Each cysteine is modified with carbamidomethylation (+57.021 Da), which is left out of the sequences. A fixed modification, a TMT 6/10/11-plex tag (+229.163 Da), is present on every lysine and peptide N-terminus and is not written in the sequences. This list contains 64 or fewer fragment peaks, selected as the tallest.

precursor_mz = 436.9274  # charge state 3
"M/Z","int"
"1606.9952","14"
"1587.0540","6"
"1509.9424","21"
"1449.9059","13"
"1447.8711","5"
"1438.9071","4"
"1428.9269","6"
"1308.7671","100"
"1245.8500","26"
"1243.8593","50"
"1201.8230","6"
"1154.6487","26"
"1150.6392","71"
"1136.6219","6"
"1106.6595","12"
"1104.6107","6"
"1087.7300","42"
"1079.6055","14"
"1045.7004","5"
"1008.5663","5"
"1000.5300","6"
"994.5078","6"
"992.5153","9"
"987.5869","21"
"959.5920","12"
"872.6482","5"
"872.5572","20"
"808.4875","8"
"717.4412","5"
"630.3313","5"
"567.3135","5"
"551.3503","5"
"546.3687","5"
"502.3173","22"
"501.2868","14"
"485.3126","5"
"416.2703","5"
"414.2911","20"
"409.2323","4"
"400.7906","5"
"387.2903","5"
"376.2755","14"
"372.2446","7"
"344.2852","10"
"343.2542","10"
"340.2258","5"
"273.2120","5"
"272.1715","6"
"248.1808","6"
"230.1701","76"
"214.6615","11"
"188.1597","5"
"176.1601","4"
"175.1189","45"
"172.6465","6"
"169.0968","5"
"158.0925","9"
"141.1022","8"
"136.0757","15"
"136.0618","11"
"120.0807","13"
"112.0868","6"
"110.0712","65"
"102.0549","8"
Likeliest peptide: AAEEKFR
P(correct): 90%
Bonds covered: 6 of 6
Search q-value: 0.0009
From protein: Sterile alpha motif domain-containing protein 9 (SAMD9, Q5K651)
Neutral mass: 1307.760 Da
Peak labels: 102.0549 [imm(E)], 112.0868 [imm(R-17)], 120.0807 [imm(F)], 158.0925 [y1-17], 175.1189 [y1], 230.1701 [tag ion], 273.2120 [a1], 340.2258 [y3^2], 372.2446 [b2], 501.2868 [b3], 630.3313 [b4], 808.4875 [y4], 959.5920 [a5], 987.5869 [b5], 1008.5663 [y6], 1308.7671 [prec]

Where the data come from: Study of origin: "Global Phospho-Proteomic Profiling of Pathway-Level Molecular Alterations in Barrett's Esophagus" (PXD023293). The origin of the sample is Homo sapiens. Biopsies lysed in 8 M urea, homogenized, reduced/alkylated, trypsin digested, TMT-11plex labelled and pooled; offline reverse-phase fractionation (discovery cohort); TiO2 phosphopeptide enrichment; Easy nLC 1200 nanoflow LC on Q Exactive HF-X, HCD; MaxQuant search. Sample details: material: esophageal biopsy; multiplexed: Barrett's esophagus, paired adjacent normal and non-Barrett's control biopsies. enzyme=trypsin. Instrument for these spectra: Q Exactive HF-X. The software merged each recognised isotope cluster into one peak at charge 1.